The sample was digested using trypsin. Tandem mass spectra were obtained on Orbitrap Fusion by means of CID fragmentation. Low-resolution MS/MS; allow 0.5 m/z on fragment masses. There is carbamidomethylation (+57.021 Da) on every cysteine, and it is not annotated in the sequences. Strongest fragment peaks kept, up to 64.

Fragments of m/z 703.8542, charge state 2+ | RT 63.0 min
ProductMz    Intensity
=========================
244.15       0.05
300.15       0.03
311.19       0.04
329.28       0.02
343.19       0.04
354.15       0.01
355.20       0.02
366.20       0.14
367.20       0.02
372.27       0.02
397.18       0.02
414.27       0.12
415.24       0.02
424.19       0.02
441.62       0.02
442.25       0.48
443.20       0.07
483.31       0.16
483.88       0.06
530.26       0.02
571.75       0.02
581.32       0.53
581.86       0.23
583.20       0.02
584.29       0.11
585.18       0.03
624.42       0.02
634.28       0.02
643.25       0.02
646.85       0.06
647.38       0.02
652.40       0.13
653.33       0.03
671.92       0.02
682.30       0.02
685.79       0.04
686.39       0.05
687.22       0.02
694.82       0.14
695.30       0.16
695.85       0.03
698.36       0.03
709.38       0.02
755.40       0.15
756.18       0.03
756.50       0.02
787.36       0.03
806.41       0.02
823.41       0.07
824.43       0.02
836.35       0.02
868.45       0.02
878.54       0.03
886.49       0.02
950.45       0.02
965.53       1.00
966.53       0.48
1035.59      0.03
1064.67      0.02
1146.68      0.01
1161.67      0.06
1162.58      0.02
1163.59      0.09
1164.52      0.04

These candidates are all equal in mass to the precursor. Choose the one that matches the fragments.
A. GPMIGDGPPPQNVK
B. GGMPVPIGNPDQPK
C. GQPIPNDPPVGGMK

B fits best. Count the b and y ions that match: 5 for A, 19 for B and 2 for C.

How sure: secure
Peak assignments: 244.15: y2, 343.19: b4, 372.27: y3, 414.27: a5, 424.19: b5-H2O, 442.25: b5, 443.20: b5 isotope, 483.31: y9++, 581.32: y11++, 584.29: y5, 585.18: y5 isotope, 634.28: b7-H2O, 646.85: y12++, 652.40: b7, 653.33: b7 isotope, 694.82: precursor-H2O++, 698.36: y6, 709.38: b8, 755.40: y7, 806.41: b9-NH3, 823.41: b9, 824.43: b9 isotope, 965.53: y9, 966.53: y9 isotope, 1035.59: b11, 1064.67: y10, 1161.67: y11, 1162.58: y11 isotope, 1163.59: b12, 1164.52: b12 isotope